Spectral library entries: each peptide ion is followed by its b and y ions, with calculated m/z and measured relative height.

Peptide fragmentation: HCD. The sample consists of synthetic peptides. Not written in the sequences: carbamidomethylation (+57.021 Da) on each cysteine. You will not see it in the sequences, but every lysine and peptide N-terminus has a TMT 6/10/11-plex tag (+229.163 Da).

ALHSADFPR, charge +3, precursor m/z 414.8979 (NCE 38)
175.1190/22 y1
272.1717/16 y2
276.1788/17 b3^2+
301.2073/84 b1
319.6948/9 b4^2+
355.2133/1 b5^2+
412.7268/7 b6^2+
414.2914/100 b2
419.2401/50 y3
534.2671/11 y4
551.3503/4 b3
605.3042/9 y5
692.3362/16 y6
829.3951/1 y7

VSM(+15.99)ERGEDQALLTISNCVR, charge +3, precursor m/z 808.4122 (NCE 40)
175.1190/88 y1
274.1874/16 y2
329.2386/39 b1
416.2707/23 b2
424.7285/4 b5^2+
434.2180/12 y3
517.7606/4 b7^2+
548.2609/16 y4
563.3060/5 b3
575.2740/29 b8^2+
635.2930/59 y5
639.3033/12 b9^2+
674.8218/21 b10^2+
692.3486/7 b4
731.3639/23 b11^2+
748.3770/46 y6
787.9059/9 b12^2+
838.4297/7 b13^2+
849.4247/100 y7
866.4440/20 y15^2+
930.9653/14 y16^2+
962.5088/77 y8
1075.5929/41 y9
1146.6300/34 y10
1274.6885/91 y11
1389.7155/11 y12
1518.7581/4 y13
1575.7795/14 y14

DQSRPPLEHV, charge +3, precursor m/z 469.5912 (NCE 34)
118.0863/6 y1
255.1452/11 y2
345.1971/14 b1
346.1923/3 y6^2+
358.6981/11 b4^2+
407.2245/5 b5^2+
455.7508/2 b6^2+
473.2557/3 b2
512.2928/16 b7^2+
531.7881/2 y9^2+
560.2878/2 b3
576.8141/100 b8^2+
594.3246/2 y5
645.3436/13 b9^2+
691.3774/4 y6
716.3889/2 b4
1152.6211/1 b8

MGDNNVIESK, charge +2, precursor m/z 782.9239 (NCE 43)
361.2107/42 b1
376.2757/38 y1
418.2321/16 b2
463.3078/72 y2
533.2591/100 b3
592.3503/48 y3
647.3020/30 b4
705.4344/36 y4
761.3450/89 b5
804.5028/10 y5
860.4134/44 b6
918.5458/5 y6
973.4974/20 b7
1032.5887/10 y7
1102.5400/13 b8
1189.5720/4 b9
1204.6371/6 y9

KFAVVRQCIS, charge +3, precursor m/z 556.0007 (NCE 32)
106.0499/18 y1
219.1339/18 y2
294.2177/75 b1^2+
367.7519/66 b2^2+
379.1646/6 y3
403.2704/93 b3^2+
452.8047/93 b4^2+
502.3389/100 b5^2+
580.3894/55 b6^2+
587.4281/9 b1
644.4187/7 b7^2+
663.3243/15 y5
724.4340/37 b8^2+
762.3927/30 y6
780.9761/9 b9^2+
861.4611/34 y7
932.4982/30 y8
1079.5667/34 y9

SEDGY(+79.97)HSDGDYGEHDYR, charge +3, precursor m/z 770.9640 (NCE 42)
175.1190/17 y1
295.6377/2 y4^2+
317.2022/7 b1
338.1823/100 y2
446.2448/10 b2
453.2092/5 y3
499.6945/9 b6^2+
543.2106/5 b7^2+
556.2256/2 y9^2+
561.2718/36 b3
590.2681/14 y4
600.7240/9 b8^2+
618.2932/36 b4
629.2347/4 b9^2+
686.7482/11 b10^2+
719.3107/2 y5
776.3322/10 y6
861.3229/32 b5
939.3955/22 y7
998.3818/3 b6
1054.4225/3 y8
1111.4440/11 y9
1226.4708/5 y10
1313.5029/10 y11

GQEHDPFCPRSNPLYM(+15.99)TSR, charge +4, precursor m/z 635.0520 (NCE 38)
175.1190/10 y1
262.1510/5 y2
287.1917/4 b1
341.1795/49 b4^2+
363.1987/10 y3
398.6930/100 b5^2+
415.2502/20 b2
442.2207/2 y7^2+
447.2194/5 b6^2+
510.2341/2 y4
520.7536/1 b7^2+
544.2928/69 b3
552.2580/10 b12^3+
581.2765/2 y14^3+
584.6089/2 b13^3+
600.7689/2 b8^2+
622.3036/1 b14^3+
665.3051/1 y16^3+
669.3351/6 y11^2+
673.2974/7 y5
681.3517/5 b4
749.3505/6 y12^2+
796.3787/22 b5
822.8847/11 y13^2+
827.8833/10 b12^2+
871.4111/41 y14^2+
928.9246/2 y15^2+
932.9517/2 b14^2+

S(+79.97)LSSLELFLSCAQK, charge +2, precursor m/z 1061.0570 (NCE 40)
376.2757/100 y1
397.1686/38 b1
504.3343/54 y2
575.3714/47 y3
597.2847/2 b3
684.3167/2 b4
735.4021/43 y4
797.4008/2 b5
822.4341/78 y5
926.4434/16 b6
935.5182/45 y6
1039.5275/8 b7
1082.5865/42 y7
1186.5958/4 b8
1195.6707/23 y8
1324.7133/15 y9
1437.7974/6 y10
1524.8293/7 y11
1611.8613/6 y12
1724.9454/2 y13

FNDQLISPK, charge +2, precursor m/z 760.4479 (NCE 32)
376.2757/23 y1
377.2386/21 b1
473.3285/100 y2
491.2816/12 b2
560.3605/69 y3
606.3085/85 b3
673.4446/27 y4
734.3671/39 b4
786.5287/12 y5
847.4511/48 b5
914.5872/22 y6
960.5352/38 b6
1047.5673/27 b7
1143.6571/8 y8

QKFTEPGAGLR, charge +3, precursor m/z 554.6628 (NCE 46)
120.0811/5 imm. F
175.1190/62 y1
285.6715/1 y6^2+
288.2030/4 y2
345.2245/6 y3
358.2288/27 b1
416.2616/7 y4
431.7812/13 b3^2+
473.2831/16 y5
482.3050/14 b4^2+
546.8263/33 b5^2+
570.3358/100 y6
595.3527/8 b6^2+
623.8635/21 b7^2+
652.8798/4 y10^2+
659.3820/4 b8^2+
687.8927/4 b9^2+
699.3784/8 y7
715.4867/4 b2
744.4348/2 b10^2+
800.4261/9 y8
862.5551/2 b3
947.4945/12 y9
963.6028/3 b4
1092.6454/5 b5

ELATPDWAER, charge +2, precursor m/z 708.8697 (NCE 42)
175.1190/89 y1
304.1616/9 y2
359.2128/83 b1
375.1987/9 y3
472.2969/45 b2
473.2249/1 y8^2+
543.3340/48 b3
561.2780/100 y4
644.3817/35 b4
676.3049/2 y5
773.3577/9 y6
856.4614/30 b6
874.4053/2 y7
945.4424/4 y8
1042.5406/1 b7
1058.5265/5 y9